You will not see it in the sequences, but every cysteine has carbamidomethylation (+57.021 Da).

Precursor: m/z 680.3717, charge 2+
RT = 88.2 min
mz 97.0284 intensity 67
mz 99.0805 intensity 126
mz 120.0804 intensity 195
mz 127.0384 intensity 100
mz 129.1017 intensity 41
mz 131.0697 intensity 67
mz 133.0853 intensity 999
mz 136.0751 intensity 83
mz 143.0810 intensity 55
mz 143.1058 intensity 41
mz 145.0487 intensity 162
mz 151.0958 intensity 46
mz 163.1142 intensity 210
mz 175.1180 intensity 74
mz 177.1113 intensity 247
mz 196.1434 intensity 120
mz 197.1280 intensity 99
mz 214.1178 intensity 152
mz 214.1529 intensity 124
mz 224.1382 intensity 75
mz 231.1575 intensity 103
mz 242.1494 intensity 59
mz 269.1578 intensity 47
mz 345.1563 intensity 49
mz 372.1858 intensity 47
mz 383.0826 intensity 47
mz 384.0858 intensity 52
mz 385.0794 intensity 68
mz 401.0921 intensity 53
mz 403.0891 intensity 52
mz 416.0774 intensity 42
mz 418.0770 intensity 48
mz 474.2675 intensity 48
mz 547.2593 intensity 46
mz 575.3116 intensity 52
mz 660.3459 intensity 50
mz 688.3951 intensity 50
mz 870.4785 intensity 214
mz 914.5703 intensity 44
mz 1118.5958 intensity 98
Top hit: QLFTPLLWGER
Probability: 0.99
Modified residues: none; Elemental formula: C65H98N16O16; Calculated monoisotopic mass: 1358.7347 Da; Error: -4.3 ppm; Share of listed intensity explained: 23%; Backbone bonds with an ion: 5 of 10; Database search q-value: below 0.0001; From protein: LPS-assembly protein LptD (NITMOv2_1443, A0A0K2GA99); Order taken from the database: Q1-L2, F3-T4, P5-L6, W8-E10
Annotation:
- Imm-F, 120.0804
- y1, 175.1180
- a2, 214.1529
- b2-H2O, 224.1382
- b2, 242.1494
- b3-NH3, 372.1858
- y4, 547.2593
- y5, 660.3459
- y7, 870.4785
- y9, 1118.5958

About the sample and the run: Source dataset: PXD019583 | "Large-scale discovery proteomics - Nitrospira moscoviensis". Origin (species): Nitrospira moscoviensis. The sample: run type: fraction series; strain: M-1; genome: NZ_CP011801.1; material: cells; medium: NOB mineral salts medium with nitrite; setting: membrane bioreactor, steady state; extract: soluble protein fraction, high pH reversed-phase fractionated; fraction: high pH fraction 8. Digest: trypsin. The experiment used Q Exactive as its mass spectrometer.